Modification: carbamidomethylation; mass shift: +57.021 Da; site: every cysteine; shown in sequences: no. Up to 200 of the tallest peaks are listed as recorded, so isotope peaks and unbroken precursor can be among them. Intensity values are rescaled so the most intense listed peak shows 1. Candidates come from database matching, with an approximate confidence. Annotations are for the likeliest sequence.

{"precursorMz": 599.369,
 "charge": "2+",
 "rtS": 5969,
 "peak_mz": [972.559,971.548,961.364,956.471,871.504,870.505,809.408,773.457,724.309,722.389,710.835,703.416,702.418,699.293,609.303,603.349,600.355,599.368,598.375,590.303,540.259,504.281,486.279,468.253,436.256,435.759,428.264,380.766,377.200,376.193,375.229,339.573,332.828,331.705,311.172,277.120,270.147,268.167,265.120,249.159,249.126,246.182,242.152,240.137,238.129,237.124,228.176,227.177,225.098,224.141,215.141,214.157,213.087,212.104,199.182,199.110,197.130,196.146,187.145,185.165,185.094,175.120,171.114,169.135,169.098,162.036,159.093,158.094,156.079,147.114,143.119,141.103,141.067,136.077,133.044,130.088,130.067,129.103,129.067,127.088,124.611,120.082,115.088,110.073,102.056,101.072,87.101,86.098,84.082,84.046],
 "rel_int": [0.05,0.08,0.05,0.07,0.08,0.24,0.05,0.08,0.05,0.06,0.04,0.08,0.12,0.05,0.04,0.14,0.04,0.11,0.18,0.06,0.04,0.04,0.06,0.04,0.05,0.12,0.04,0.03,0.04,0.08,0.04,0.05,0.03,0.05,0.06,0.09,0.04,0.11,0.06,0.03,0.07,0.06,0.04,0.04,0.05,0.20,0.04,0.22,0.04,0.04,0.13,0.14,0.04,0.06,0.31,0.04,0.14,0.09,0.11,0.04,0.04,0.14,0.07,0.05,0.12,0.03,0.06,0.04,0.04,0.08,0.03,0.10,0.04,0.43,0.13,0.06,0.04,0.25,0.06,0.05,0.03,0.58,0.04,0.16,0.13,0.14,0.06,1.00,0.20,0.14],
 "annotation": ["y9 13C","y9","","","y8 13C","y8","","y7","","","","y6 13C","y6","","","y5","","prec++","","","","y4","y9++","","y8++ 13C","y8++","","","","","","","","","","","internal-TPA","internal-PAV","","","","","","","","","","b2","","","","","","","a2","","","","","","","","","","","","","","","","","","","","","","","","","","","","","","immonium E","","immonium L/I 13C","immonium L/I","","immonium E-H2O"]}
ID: LITPAVVSERL, almost certain
Modifications: none | Chemical formula: C54H96N14O16 | Calculated mass: 1196.7129 Da | Matched intensity: 36% | Bonds covered: 6 of 10 | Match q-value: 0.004 | Source protein: Small ribosomal subunit protein eS25 (Rps25, P62852) | Location: 67-77 | Species: Mus musculus | Precursor neutral mass: 1196.723 Da | Order not fixed by the main ion series: S8-L11

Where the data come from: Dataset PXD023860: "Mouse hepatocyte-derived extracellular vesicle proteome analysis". Sample source (organism): Mus musculus. Sample details: strain: AML12; material: extracellular vesicles from hepatocyte conditioned medium; genotype: wild type; medium: serum-free medium; time: 48 h conditioning; extract: ultracentrifugation EV pellet. Proteins were digested with trypsin. Instrument: Q Exactive.